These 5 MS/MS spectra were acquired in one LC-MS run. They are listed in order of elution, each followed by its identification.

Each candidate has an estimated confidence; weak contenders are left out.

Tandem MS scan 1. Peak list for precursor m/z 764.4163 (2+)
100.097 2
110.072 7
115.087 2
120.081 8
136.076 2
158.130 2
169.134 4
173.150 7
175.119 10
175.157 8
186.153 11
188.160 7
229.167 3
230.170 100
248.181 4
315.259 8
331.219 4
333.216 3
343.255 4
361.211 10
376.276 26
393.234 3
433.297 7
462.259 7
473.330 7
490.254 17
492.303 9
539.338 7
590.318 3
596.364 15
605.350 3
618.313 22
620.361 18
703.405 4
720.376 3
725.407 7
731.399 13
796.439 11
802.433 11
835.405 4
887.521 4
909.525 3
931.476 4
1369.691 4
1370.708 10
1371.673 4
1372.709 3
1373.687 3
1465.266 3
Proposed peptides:
* [TMT6plex]-MEQLAEGYK[TMT6plex] via the M+1 peak - very high
Molecular formula: C62[13C]8H113N13[15N]2O20S
Theoretical neutral mass: 1525.8216 Da
Explained intensity: 60%
Measured neutral mass: 1526.818 Da (M+1 peak)
Interpreted peaks:
- imm. Y, 136.076
- intact tag, 230.170
- a1, 333.216
- b1, 361.211
- y1, 376.276
- a2, 462.259
- b2, 490.254
- y2, 539.338
- a3, 590.318
- y3, 596.364
- b3, 618.313
- a4, 703.405
- y4, 725.407
- b4, 731.399
- y5, 796.439
- b5, 802.433
- y6, 909.525
- b6, 931.476

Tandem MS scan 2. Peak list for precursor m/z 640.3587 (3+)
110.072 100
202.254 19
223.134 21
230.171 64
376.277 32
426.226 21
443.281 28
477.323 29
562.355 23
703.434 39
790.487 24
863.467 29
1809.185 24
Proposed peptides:
* [TMT6plex]-VNFLC[Carbamidomethyl]HQLEATK[TMT6plex] via the M+1 peak - very high
Molecular formula: C80[13C]8H142N20[15N]2O23S
Theoretical neutral mass: 1917.0548 Da
Explained intensity: 81%
Measured neutral mass: 1918.054 Da (M+1 peak)
Interpreted peaks:
- imm. H, 110.072
- intact tag, 230.171
- y1, 376.277
- b2, 443.281
- y2, 477.323
- a3, 562.355
- b4, 703.434
- y5, 790.487
- b5, 863.467

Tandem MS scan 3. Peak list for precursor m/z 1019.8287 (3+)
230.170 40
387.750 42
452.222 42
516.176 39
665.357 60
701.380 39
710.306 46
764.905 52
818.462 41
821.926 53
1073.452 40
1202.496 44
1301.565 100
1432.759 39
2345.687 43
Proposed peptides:
* [TMT6plex]-AK[TMT6plex]DNPSEEAQNLVEFTDEEGYGR via the M+1 peak - high
Molecular formula: C125[13C]8H204N32[15N]2O48
Theoretical neutral mass: 3055.4776 Da
Explained intensity: 66%
Measured neutral mass: 3056.464 Da (M+1 peak)
Interpreted peaks:
- intact tag, 230.170
- y4, 452.222
- b8 2+, 665.357
- y6, 710.306
- b10 2+, 764.905
- b11 2+, 821.926
- y9, 1073.452
- y10, 1202.496
- y11, 1301.565

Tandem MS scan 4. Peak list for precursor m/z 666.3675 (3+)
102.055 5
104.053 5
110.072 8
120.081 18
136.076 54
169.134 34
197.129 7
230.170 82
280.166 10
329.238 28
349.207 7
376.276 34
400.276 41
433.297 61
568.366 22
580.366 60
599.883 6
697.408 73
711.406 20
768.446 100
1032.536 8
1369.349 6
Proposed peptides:
* [TMT6plex]-VAPAEAPVTGYMFGK[TMT6plex] via the M+1 peak - very high
Molecular formula: C87[13C]8H148N18[15N]2O24S
Theoretical neutral mass: 1995.0905 Da
Explained intensity: 95%
Measured neutral mass: 1996.081 Da (M+1 peak)
Interpreted peaks:
- imm. E, 102.055
- imm. M, 104.053
- imm. F, 120.081
- imm. Y, 136.076
- int. PV-CO, 169.134
- int. PV, 197.129
- intact tag, 230.170
- b1, 329.238
- y1, 376.276
- b2, 400.276
- y2, 433.297
- b4, 568.366
- y3, 580.366
- b5, 697.408
- y4, 711.406
- b6, 768.446
- y7, 1032.536

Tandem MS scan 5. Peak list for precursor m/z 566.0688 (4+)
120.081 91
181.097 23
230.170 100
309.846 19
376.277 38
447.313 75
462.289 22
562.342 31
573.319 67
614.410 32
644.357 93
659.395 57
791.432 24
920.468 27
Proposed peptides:
* [TMT6plex]-ASGQAFEVILSPTAPDAK[TMT6plex] via the M+1 peak - high
Molecular formula: C96[13C]8H168N22[15N]2O31
Theoretical neutral mass: 2259.2516 Da
Explained intensity: 86%
Measured neutral mass: 2260.246 Da (M+1 peak)
Interpreted peaks:
- imm. F, 120.081
- intact tag, 230.170
- y1, 376.277
- y2, 447.313
- y3, 562.342
- b4, 573.319
- b5, 644.357
- y4, 659.395
- b6, 791.432
- b7, 920.468

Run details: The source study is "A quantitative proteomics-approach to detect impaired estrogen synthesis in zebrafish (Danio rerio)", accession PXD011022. Organism: Danio rerio. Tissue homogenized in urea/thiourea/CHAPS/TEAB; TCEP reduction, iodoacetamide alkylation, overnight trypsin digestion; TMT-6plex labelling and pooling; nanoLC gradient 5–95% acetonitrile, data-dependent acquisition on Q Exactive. Protein digestion was performed with trypsin. Note that the instrument was Q Exactive.